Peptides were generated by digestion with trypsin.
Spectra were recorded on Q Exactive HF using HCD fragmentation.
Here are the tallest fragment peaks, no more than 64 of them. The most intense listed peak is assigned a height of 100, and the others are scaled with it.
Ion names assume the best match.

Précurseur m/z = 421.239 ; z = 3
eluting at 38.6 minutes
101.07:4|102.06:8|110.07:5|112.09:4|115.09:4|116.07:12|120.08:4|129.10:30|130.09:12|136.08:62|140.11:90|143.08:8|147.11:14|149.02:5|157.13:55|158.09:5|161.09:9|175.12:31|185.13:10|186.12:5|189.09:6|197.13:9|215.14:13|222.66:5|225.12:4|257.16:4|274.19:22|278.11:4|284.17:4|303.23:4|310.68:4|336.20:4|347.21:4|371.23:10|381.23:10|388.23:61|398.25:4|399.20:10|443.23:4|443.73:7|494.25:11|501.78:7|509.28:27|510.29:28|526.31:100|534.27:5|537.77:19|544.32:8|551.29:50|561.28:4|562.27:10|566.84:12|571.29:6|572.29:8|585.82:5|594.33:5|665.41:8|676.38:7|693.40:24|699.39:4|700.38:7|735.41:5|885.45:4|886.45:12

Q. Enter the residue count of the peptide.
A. The peptide has 9 residues.

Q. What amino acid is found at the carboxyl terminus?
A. Arginine, symbol R.

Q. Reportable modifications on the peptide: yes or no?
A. Yes: propionylation on K5.

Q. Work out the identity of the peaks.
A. y1 at 175.12, y2 at 274.19, y3 at 388.23, y4 at 551.29, y5 at 735.41, y7^2 at 510.29, y8^2 at 566.84, y1-NH3 at 158.09, y2-NH3 at 257.16, y4-NH3 at 534.27, y7-NH3^2 at 501.78, b2-H2O at 225.12, b3-H2O at 381.23, b4-H2O at 509.28, b5-H2O at 693.40, b5-H2O^2 at 347.21, a1 at 102.06, a2 at 215.14, internal YN at 278.11, internal LRQ at 398.25, immonium Q at 101.07, immonium R-NH3 at 112.09, immonium Y at 136.08

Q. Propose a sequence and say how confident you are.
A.
#1 ELRQK(prop)YNVR, probability 90%

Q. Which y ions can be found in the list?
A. y1, y2, y3, y4, y5, y7 and y8.

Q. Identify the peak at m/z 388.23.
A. The signal at m/z 388.23 corresponds to y3, namely the last 3 residues (NVR), charge 1+.

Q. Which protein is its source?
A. Ribosomal protein uL24-like (RPL26L1, Q9UNX3), residues 37 to 45; number of other genes with the same peptide: 1.